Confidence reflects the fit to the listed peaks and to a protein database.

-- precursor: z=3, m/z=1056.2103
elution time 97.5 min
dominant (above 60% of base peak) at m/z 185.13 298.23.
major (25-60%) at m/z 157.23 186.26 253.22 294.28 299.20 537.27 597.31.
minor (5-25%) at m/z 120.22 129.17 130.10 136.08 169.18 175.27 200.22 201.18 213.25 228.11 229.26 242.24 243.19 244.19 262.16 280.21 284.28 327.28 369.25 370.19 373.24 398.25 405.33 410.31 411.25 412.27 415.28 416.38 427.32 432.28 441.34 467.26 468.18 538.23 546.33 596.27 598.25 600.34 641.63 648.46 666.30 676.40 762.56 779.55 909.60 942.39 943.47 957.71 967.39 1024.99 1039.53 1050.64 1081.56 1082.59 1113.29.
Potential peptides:
* IAIVNM[+15.9949]GNLFQQVAQK[+57.0215]TGVSNTLENEFK: 35%
Observed mass: 3165.609 Da
Identified fragments:
185.13: b2
298.23: b3
157.23: a2
537.27: y4
294.28: y2
666.30: y5
120.22: immonium F
1081.56: y9
369.25: a4
762.56: y13^2
280.21: b3-H2O
1113.29: y19^2
1039.53: y18^2
779.55: y6

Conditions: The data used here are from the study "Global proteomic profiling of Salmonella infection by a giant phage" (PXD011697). Proteins were subjected to digestion with trypsin. MS used: Orbitrap Fusion Lumos. MS2 resolution: low (0.5 m/z tolerance).